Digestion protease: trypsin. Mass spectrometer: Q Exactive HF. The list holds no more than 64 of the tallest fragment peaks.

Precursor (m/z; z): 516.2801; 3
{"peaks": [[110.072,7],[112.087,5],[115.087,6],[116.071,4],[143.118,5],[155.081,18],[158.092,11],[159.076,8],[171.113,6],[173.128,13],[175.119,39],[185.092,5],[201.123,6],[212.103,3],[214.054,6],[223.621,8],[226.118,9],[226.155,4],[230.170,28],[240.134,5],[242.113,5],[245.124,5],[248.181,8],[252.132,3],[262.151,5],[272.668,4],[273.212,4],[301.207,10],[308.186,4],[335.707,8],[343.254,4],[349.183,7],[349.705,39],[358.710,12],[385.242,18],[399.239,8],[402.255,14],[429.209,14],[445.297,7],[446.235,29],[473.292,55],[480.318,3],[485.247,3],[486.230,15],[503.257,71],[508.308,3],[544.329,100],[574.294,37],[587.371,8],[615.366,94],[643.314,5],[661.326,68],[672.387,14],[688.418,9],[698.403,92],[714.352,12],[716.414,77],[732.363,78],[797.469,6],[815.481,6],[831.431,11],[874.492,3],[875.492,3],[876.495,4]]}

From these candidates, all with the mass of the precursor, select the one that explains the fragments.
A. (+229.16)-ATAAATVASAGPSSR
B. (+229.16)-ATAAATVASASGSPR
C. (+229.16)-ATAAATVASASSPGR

A

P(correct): 0.99
Fragment assignments:
* 544.329 = b(4)
* 615.366 = b(5)
* 698.403 = b(6)-H2O
* 732.363 = y(8)
* 716.414 = b(6)
* 503.257 = y(5)
* 661.326 = y(7)
* 473.292 = b(3)
* 175.119 = y(1)
* 574.294 = y(6)
* 446.235 = y(4)
* 230.170 = tag ion
* 155.081 = internal GP
* 486.230 = y(5)-NH3
* 402.255 = b(2)
* 429.209 = y(4)-NH3
* 173.128 = internal TV-CO
* 714.352 = y(8)-H2O
* 831.431 = y(9)
* 158.092 = y(1)-NH3
* 301.207 = b(1)
* 226.118 = internal AGP
* 688.418 = a(6)
* 159.076 = internal AS
* 223.621 = y(4)++
* 587.371 = a(5)
* 445.297 = a(3)
* 349.183 = y(3)
* 171.113 = internal VA
* 815.481 = b(7)
* 201.123 = internal TV
* 797.469 = b(7)-H2O
* 185.092 = internal PS
* 143.118 = internal VA-CO
* 242.113 = internal GPS
* 643.314 = y(7)-H2O
* 245.124 = y(2)-NH3
* 112.087 = R-NH3 immonium
* 262.151 = y(2)
* 273.212 = a(1)
* 485.247 = y(5)-H2O
* 252.132 = y(5)++